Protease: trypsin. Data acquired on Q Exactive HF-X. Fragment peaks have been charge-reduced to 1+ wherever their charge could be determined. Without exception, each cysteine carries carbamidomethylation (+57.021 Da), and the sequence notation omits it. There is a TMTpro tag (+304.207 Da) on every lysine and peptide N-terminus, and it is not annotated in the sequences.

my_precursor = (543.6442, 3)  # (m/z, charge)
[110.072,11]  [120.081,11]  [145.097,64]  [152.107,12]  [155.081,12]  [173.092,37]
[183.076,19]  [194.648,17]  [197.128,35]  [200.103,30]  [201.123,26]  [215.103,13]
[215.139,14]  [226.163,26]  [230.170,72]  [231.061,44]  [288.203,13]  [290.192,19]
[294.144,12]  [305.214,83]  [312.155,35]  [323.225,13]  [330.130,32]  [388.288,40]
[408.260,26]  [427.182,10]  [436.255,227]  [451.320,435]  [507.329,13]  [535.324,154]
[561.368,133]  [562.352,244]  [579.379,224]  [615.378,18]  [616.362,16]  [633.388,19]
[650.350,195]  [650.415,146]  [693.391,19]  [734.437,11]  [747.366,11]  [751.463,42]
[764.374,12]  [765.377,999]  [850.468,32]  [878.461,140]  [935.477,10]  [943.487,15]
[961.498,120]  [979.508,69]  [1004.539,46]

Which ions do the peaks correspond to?
451.32 = y1; 226.16 = y1++; 579.38 = y2; 290.19 = y2++; 650.42 = y3; 751.46 = y4; 436.26 = b1; 535.32 = b2; 650.35 = b3; 765.38 = b4; 878.46 = b5; 979.51 = b6; 561.37 = y2-H2O; 562.35 = y2-NH3; 633.39 = y3-NH3; 734.44 = y4-NH3; 747.37 = b4-H2O; 961.50 = b6-H2O; 408.26 = a1; 507.33 = a2; 850.47 = a5; 145.10 = int TA-CO; 155.08 = int TA-H2O; 173.09 = int TA; 197.13 = int LT-H2O; 200.10 = int AQ; 215.10 = int VN[Deamidated]; 215.14 = int LT; 231.06 = int N[Deamidated]D; 330.13 = int VN[Deamidated]D; 305.21 = cleaved tag

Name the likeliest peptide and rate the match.
MVN[Deamidated]DLTAQK
Match probability: 0.99
Not ruled out: n/a

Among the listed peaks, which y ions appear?
y1, y2, y3 and y4.

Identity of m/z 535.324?
It is b2 at m/z 535.324: the first 2 residues (MV), charge 1+.